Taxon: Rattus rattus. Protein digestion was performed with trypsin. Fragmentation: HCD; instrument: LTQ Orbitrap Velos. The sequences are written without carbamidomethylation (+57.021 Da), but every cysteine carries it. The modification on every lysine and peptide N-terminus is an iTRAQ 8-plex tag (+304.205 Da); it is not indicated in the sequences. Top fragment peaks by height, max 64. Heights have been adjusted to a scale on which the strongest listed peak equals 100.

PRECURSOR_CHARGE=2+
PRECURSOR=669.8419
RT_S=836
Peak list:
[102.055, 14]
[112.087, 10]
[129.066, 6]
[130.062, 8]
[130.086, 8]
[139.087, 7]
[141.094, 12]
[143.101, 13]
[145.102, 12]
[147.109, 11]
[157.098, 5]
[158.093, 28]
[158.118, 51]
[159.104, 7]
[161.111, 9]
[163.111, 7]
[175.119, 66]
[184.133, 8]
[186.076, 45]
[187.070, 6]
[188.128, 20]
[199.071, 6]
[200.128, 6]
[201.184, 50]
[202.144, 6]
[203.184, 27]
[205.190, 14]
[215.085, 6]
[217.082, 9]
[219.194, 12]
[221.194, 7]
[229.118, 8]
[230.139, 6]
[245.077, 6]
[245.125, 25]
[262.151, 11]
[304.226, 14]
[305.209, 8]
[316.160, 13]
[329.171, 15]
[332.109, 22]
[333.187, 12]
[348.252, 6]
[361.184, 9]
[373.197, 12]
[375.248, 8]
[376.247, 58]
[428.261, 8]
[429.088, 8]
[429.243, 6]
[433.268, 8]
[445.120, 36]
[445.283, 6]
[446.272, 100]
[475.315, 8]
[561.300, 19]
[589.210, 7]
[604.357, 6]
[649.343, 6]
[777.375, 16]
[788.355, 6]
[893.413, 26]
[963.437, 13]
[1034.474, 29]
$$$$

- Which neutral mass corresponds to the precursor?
  1337.669 Da, the result of (m/z minus 1.00728) times 2.

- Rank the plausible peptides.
  #1 AGESEDLASR: 99%

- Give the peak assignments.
  - y1, 175.119
- y2, 262.151
- y3, 333.187
- y4, 446.272
- y5, 561.300
- y7, 777.375
- y9, 963.437
- b1, 376.247
- b2, 433.268
- b4, 649.343
- b6, 893.413
- y1-NH3, 158.093
- y2-NH3, 245.125
- y3-NH3, 316.160
- y4-H2O, 428.261
- y4-NH3, 429.243
- a1, 348.252
- GE internal, 187.070
- ES-H2O internal, 199.071
- ES internal, 217.082
- DL internal, 229.118
- ED internal, 245.077
- SED internal, 332.109
- imm(E), 102.055
- imm(R-NH3), 112.087
- tag ion, 305.209